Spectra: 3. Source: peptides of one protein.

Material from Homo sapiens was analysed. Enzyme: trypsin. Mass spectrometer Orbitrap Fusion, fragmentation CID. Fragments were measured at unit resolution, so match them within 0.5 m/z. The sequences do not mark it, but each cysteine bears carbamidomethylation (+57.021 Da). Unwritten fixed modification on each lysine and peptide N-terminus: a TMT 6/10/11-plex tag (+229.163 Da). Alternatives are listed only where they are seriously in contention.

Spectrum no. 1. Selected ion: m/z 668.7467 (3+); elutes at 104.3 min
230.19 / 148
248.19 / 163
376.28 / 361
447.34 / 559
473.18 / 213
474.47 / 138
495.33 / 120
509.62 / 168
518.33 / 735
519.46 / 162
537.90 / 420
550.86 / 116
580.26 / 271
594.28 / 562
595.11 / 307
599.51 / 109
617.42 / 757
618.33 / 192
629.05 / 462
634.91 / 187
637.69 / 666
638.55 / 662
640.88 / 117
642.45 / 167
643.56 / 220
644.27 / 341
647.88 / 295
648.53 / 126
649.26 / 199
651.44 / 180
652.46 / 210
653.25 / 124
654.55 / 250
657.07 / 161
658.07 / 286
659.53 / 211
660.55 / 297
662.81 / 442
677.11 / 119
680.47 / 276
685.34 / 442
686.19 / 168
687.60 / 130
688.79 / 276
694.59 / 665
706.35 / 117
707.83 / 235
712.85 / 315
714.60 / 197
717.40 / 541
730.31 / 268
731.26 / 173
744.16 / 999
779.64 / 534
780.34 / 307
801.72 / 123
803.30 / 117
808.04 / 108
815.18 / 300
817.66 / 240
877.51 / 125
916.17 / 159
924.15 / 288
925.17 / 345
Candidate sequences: {"KQNGMGLSIVAAK": "99%"}
Peaks accounted for: 376.28 -> y1 | 447.34 -> y2 | 518.33 -> y3 | 519.46 -> y3 isotope | 537.90 -> b6++ | 594.28 -> b7++ | 617.42 -> y4 | 618.33 -> y4 isotope | 637.69 -> b8++ | 662.81 -> precursor-H2O+++ | 694.59 -> b9++ | 730.31 -> y5 | 744.16 -> b10++ | 779.64 -> b11++ | 815.18 -> b12++ | 817.66 -> y6

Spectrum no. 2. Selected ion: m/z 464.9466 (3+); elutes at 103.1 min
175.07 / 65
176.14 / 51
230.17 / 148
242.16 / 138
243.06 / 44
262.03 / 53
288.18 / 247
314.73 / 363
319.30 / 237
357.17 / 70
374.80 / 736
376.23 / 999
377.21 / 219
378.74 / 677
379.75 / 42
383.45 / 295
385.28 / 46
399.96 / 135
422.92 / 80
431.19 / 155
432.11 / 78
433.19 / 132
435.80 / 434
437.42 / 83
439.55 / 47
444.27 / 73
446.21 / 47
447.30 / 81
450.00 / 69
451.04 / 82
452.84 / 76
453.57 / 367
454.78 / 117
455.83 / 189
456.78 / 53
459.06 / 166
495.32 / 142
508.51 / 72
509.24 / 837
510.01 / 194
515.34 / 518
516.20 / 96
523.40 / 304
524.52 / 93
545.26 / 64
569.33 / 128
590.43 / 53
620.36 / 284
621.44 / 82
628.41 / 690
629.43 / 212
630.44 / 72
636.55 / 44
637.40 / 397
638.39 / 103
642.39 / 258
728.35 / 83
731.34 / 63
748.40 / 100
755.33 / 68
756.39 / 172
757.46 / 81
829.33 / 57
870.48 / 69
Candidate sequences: {"EGVIQNFK": "99%"}
Peaks accounted for: 314.73 -> b4++ | 319.30 -> y3++ | 376.23 -> y1 | 377.21 -> y1 isotope | 378.74 -> b5++ | 383.45 -> y4++ | 435.80 -> b6++ | 459.06 -> precursor-H2O+++ | 509.24 -> b7++ | 515.34 -> b3 | 516.20 -> b3 isotope | 523.40 -> y2 | 524.52 -> y2 isotope | 620.36 -> y3-NH3 | 621.44 -> y3-NH3 isotope | 628.41 -> b4 | 629.43 -> b4 isotope | 637.40 -> y3 | 638.39 -> y3 isotope | 748.40 -> y4-NH3 | 756.39 -> b5 | 757.46 -> b5 isotope | 870.48 -> b6

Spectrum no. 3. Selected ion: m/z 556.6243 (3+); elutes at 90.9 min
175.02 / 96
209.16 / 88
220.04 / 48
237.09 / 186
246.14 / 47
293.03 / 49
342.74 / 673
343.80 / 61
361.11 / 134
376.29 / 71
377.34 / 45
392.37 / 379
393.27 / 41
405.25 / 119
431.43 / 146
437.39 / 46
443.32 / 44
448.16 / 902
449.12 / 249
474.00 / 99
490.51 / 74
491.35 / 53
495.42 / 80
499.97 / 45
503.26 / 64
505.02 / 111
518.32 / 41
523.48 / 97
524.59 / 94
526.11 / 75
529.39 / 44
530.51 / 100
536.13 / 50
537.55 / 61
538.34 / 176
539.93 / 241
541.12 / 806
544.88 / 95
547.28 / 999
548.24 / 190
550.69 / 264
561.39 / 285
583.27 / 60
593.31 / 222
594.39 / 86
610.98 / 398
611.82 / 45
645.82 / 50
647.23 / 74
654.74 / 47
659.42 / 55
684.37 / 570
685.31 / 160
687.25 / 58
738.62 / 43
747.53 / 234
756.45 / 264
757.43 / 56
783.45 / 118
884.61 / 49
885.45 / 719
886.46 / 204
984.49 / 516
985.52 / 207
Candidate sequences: {"YSLYEVHVSGER": "99%"}
Peaks accounted for: 175.02 -> y1 | 342.74 -> y6++ | 361.11 -> y3 | 392.37 -> y7++ | 448.16 -> y4 | 449.12 -> y4 isotope | 538.34 -> y9++ | 547.28 -> y5 | 548.24 -> y5 isotope | 550.69 -> precursor-H2O+++ | 561.39 -> b7++ | 593.31 -> b3 | 594.39 -> b3 isotope | 610.98 -> b8++ | 684.37 -> y6 | 685.31 -> y6 isotope | 747.53 -> b11++ | 756.45 -> b4 | 757.43 -> b4 isotope | 783.45 -> y7 | 885.45 -> b5 | 886.46 -> b5 isotope | 984.49 -> b6 | 985.52 -> b6 isotope

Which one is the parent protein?
Afadin (AFDN, P55196).